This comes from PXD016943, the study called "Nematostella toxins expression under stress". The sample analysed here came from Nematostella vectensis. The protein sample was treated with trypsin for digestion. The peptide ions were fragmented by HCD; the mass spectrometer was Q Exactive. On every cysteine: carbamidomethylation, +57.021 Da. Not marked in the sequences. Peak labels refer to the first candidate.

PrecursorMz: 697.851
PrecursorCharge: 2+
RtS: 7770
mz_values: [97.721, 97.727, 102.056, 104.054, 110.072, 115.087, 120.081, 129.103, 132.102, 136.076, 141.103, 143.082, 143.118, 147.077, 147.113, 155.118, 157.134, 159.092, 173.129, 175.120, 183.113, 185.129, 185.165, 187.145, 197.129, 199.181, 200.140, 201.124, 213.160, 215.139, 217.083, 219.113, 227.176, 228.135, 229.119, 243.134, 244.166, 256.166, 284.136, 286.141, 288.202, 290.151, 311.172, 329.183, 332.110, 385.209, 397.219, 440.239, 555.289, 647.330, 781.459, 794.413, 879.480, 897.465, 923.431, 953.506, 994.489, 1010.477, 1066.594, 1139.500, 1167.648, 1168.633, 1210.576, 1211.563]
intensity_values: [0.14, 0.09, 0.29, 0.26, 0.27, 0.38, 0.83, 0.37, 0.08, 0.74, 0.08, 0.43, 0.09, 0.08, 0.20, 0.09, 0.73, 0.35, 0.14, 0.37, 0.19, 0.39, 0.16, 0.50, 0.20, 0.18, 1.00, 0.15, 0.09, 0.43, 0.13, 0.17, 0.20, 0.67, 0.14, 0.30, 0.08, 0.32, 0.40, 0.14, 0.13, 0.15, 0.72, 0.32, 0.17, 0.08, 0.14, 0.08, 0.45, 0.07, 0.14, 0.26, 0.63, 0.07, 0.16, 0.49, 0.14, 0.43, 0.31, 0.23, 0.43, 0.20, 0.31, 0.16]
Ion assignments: 175.120 is y1, 288.202 is y2, 647.330 is y5, 794.413 is y6, 923.431 is y7, 1010.477 is y8, 1139.500 is y9, 143.082 is b1, 256.166 is b2, 385.209 is b3, 115.087 is a1, 102.056 is E immonium, 120.081 is F immonium
Peptide: [+43.0058]-VLESEFCQAIR
How sure: 90%
Modified residues: carbamylation on the N-terminus | Molecular formula: C59H95N17O20S | Protein match: Protein lin-7 homolog (NEMVEDRAFT_v1g198917, A7RLN6) | Protein's organism: Nematostella vectensis | Order not fixed by the main ion series: C7-A9